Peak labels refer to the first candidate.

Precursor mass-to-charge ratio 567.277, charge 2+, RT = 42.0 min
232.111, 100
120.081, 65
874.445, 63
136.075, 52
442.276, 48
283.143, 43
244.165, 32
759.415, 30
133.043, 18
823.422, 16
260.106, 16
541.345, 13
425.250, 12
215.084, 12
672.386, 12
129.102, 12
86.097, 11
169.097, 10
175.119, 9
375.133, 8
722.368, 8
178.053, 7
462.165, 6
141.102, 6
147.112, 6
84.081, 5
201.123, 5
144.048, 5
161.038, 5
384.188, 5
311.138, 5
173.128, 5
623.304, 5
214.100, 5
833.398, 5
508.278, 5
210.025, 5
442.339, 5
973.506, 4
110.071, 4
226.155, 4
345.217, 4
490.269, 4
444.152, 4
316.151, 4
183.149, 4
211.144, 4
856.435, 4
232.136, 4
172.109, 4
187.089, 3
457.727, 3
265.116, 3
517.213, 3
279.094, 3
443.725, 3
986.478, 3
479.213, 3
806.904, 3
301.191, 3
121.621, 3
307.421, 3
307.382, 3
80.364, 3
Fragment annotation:
* 175.119 = y1
* 442.276 = y4
* 541.345 = y5
* 672.386 = y6
* 759.415 = y7
* 874.445 = y8
* 973.506 = y9
* 260.106 = b2
* 375.133 = b3
* 462.165 = b4
* 425.250 = y4-17
* 856.435 = y8-18
* 444.152 = b4-18
* 133.043 = a1
* 232.111 = a2
* 183.149 = int PI-28
* 211.144 = int PI
* 86.097 = imm L/I
Best match: C[Carbamidomethyl]VDSMVPIGR
Confidence in the match: secure
Other possibilities: none in contention
Modifications: carbamidomethylation on C1
Molecular formula: C46H80N14O15S2
Monoisotopic mass: 1132.5369 Da
Cleavages seen: 7 of 9
Protein's organism: Aspergillus brasiliensis
Neutral mass: 1132.539 Da
Residues whose order the peaks leave open: P7-G9
Another precursor seems to contribute: FYTVDYTPK, 2+, precursor 567.28. Ions: y1 147.112, y2 244.165, b2 311.138, y4 508.278, y5 623.304, y6 722.368, y7 823.422, y8 986.478

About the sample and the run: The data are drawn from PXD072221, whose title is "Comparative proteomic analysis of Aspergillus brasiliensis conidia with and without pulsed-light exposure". Organism: Aspergillus brasiliensis CBS 101740. Proteins briefly migrated in SDS-PAGE, excised as a single band, cysteines alkylated, trypsin digested; label-free LC-MS/MS on a Q Exactive HF. Experimental condition: strain: CBS 101740; material: conidia; treatment: untreated control; dose: 0 J/cm2. The protein sample was treated with trypsin for digestion. Measurements were performed with Q Exactive HF as the instrument.